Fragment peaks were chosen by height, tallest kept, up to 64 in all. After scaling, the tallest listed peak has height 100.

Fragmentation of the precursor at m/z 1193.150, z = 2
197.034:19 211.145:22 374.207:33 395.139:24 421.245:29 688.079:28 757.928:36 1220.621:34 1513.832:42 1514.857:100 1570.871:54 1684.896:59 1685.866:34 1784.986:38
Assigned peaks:
1513.832	y14
1570.871	y15
1684.896	y16
421.245	b4-H2O
374.207	internal-PLY
Putative IDs:
1. EVPLYVNGPPIISSEAVQFAVR - 60%
Observed mass: 2384.285 Da

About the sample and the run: The sample under study is from Mus musculus. Experimental condition: strain: LLCsr; tumor type: lung cancer; extract: membrane-enriched fraction. The enzyme used for digestion was trypsin. Note that the data were acquired on Q Exactive with HCD fragmentation.